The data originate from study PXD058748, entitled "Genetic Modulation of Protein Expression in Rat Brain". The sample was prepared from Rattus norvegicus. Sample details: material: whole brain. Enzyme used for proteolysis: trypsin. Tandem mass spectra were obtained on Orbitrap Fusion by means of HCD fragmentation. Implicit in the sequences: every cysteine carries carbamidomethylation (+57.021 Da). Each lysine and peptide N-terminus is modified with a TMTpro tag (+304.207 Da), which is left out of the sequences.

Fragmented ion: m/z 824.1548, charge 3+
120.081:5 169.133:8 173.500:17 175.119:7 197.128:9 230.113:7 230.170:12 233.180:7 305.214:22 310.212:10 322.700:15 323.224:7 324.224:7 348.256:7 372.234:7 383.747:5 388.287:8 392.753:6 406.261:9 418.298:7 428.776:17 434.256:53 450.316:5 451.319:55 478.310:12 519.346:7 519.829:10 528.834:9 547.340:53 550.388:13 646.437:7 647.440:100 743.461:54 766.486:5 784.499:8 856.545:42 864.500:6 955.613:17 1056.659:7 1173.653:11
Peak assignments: 451.32 [y1 +K]; 550.39 [y2 +V]; 647.44 [y3 +P]; 324.22 [y3^2]; 784.50 [y4 +H]; 392.75 [y4^2]; 1173.65 [y8]; 864.50 [y13^2]; 434.26 [b1 +E]; 547.34 [b2 +I]; 743.46 [b4 +PV]; 856.55 [b5 +L]; 955.61 [b6 +V]; 1056.66 [b7 +T]; 766.49 [y4-H2O]; 406.26 [a1]; 519.35 [a2]; 169.13 [internal PV-CO]; 197.13 [internal PV]; 230.11 [internal TQ]; 310.21 [internal IPV]; 305.21 [whole tag]
Peptide: EIPVLVTQISSTNHPVK
Match probability: 99%
Alternative assignments: none
PTMs: only the fixed ones
Molecular formula: C99[13C]14H190N24[15N]4O32
Monoisotopic mass: 2469.4452 Da
Mass error: -1.1 ppm
Intensity explained: 76%
Bond coverage: 11 of 16
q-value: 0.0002
Species: Rattus norvegicus
Observed mass: 2469.443 Da
Order not fixed by the main ion series: P3-V4, Q8-I9, S10-N13